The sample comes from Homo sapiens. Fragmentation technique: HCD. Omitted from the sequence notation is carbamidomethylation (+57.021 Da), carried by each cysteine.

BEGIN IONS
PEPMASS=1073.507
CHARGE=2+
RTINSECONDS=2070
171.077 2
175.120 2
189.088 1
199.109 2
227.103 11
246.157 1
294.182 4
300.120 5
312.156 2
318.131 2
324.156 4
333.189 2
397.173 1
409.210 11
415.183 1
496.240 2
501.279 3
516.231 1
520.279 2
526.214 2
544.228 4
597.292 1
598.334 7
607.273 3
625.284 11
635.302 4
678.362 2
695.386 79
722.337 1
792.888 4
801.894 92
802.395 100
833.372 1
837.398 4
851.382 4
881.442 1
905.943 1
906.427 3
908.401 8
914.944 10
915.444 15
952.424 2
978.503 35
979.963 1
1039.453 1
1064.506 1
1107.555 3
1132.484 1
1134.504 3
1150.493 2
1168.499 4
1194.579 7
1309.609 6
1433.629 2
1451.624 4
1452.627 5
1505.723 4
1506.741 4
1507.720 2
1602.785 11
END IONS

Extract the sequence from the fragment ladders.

In neutral form, the 2+ precursor at m/z 1073.507 has a mass of 2144.999 Da.

The y-ion series, read from the C-terminus, with a start of 19.018 (water plus a proton):
y1 175.120: +156.102 = R
y2 246.157: +71.037 = A
y3 333.189: +87.032 = S
y5 501.279: +168.090 = possibly A + P (order not shown)
y6 598.334: +97.055 = P
y7 695.386: +97.052 = P
y9 881.442: +186.056 = possibly A + D, or E + G (order not shown)
y10 978.503: +97.061 = P
y11 1107.555: +129.052 = E
y12 1194.579: +87.024 = S
y13 1309.609: +115.030 = D
y15 1505.723: +196.114 = possibly P + V (order not shown)
y16 1602.785: +97.062 = P
Between the last y ion and the whole peptide (MH+): 543.22 = a gap, not read here

Reading from the N-terminal end, the b series starts at a proton (1.007):
b2 189.088: +188.081 = possibly G + M, or S + T (order not shown)
b3 318.131: +129.043 = E
b4 415.183: +97.052 = P
b5 544.228: +129.045 = E
b? 837.398: +293.170 = possibly H + R (order not shown)
b? 952.424: +115.026 = D
b? 1039.453: +87.029 = S
b? 1168.499: +129.046 = E
b? 1451.624: +283.125 = possibly P + W (order not shown)

Partial sequence: [gap 188.081]EPEP[gap 196.114]DSEP[gap 186.056]PP[gap 168.090]SAR.

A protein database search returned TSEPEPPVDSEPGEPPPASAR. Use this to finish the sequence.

The gap of 188.081 is TS, calculated 188.080.
The gap of 196.114 is PV, calculated 196.121.
The gap of 186.056 is GE, calculated 186.064.
The gap of 168.090 is PA, calculated 168.090.
Total: 2144.986 Da calculated, 2144.999 Da from the precursor.

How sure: 99%
Explained peaks:
| m/z | ion |
|---|---|
| 175.120 | y1 +R |
| 246.157 | y2 +A |
| 333.189 | y3 +S |
| 501.279 | y5 +PA |
| 598.334 | y6 +P |
| 695.386 | y7 +P |
| 881.442 | y9 +GE |
| 978.503 | y10 +P |
| 1107.555 | y11 +E |
| 1194.579 | y12 +S |
| 1309.609 | y13 +D |
| 1505.723 | y15 +PV |
| 1602.785 | y16 +P |
| 801.894 | y16 2+ |
| 914.944 | y18 2+ +PE |
| 189.088 | b2 +TS |
| 318.131 | b3 +E |
| 415.183 | b4 +P |
| 544.228 | b5 +E |
| 837.398 | b8 +PPV |
| 952.424 | b9 +D |
| 1039.453 | b10 +S |
| 1168.499 | b11 +E |
| 1451.624 | b14 +PGE |
| 678.362 | y7-NH3 |
| 792.888 | y16-H2O 2+ |
| 905.943 | y18-H2O 2+ |
| 906.427 | y18-NH3 2+ |
| 171.077 | b2-H2O |
| 300.120 | b3-H2O |
| 397.173 | b4-H2O |
| 526.214 | b5-H2O |
| 1150.493 | b11-H2O |
| 1433.629 | b14-H2O |
| 516.231 | a5 |
| 1064.506 | p-H2O 2+ |
| 199.109 | int(EP-CO) |
| 227.103 | int(EP) |
| 294.182 | int(PPV) |
| 312.156 | int(PVD) |
| 324.156 | int(PEP) |
| 409.210 | int(PPVD) |
| 496.240 | int(PPVDS) |
| 520.279 | int(PEPPV) |
| 625.284 | int(PPVDSE) |
| 635.302 | int(PEPPVD) |
| 802.395 | y16 2+ iso1 |
| 915.444 | y18 2+ iso1 |
| 1452.627 | b14 iso1 |